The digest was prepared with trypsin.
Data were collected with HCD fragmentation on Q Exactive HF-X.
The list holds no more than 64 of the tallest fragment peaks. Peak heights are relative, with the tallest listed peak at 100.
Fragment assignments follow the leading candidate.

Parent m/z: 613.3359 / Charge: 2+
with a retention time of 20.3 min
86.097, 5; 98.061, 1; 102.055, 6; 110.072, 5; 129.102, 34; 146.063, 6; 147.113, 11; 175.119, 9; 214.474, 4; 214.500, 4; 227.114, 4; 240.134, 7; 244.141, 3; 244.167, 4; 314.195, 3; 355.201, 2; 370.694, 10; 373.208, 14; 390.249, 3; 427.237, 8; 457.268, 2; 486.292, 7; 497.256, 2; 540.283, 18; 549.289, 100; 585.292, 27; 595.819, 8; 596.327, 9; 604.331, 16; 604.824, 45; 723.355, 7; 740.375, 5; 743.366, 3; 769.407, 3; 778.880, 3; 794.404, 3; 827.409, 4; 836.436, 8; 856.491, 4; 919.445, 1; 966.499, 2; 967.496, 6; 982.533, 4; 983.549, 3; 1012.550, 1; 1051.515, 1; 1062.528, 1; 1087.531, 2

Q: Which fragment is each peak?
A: 147.113 y1, 373.208 y3, 486.292 y4, 769.407 y7, 982.533 y9, 244.141 b2, 457.268 b4, 740.375 b7, 370.694 b7^2+, 427.237 b8^2+, 540.283 b10^2+, 129.102 y1-H2O, 355.201 y3-H2O, 227.114 b2-NH3, 497.256 b5-NH3, 723.355 b7-NH3, 836.436 b8-NH3, 1062.528 b10-NH3, 604.331 p-H2O^2+, 604.824 p-NH3^2+, 86.097 immonium L/I, 102.055 immonium E

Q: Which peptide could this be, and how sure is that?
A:
1. SRGRGPELPEK (prob. 0.99)

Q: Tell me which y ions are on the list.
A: y1, y3, y4, y7 and y9.

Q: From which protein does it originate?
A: Zinc finger CCCH domain-containing protein 13 (Zc3h13, E9Q784), residues 624 to 634.

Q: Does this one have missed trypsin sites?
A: 2 left uncut: after R2 and R4.